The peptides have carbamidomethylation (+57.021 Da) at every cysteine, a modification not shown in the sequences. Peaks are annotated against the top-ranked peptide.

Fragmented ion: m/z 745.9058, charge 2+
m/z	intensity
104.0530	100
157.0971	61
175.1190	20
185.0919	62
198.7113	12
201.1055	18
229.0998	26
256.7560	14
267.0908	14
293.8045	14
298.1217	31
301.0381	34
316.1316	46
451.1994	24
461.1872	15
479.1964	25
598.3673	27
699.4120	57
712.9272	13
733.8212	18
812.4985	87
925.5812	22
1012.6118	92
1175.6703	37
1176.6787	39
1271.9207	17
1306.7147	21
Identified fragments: 175.1190 y1, 598.3673 y5, 699.4120 y6, 812.4985 y7, 925.5812 y8, 1012.6118 y9, 1175.6703 y10, 1306.7147 y11, 185.0919 b2, 316.1316 b3, 479.1964 b4, 298.1217 b3-H2O, 461.1872 b4-H2O, 157.0971 a2, 451.1994 a4, 201.1055 internal PM-CO, 229.0998 internal PM, 104.0530 immonium M, 1176.6787 y10 iso1
Match: SPMYSIITPNVLR
Conf.: 99%
Modifications: none; Elemental formula: C67H111N17O19S; Calculated mass: 1489.7963 Da; Mass error: +0.5 ppm; Backbone bonds with an ion: 8 of 12; Protein's organism: Rattus norvegicus; Specificity: one end was not made by the enzyme; Order not shown by the fragments: S1-P2, P9-L12

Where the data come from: Origin (species): Rattus norvegicus. Conditions of this sample: strain: Wistar; material: cerebrospinal fluid extracellular vesicles; extract: size-exclusion EV isolation, RIPA lysis, tryptic digest. Enzyme used for proteolysis: trypsin. Run on Q Exactive HF-X.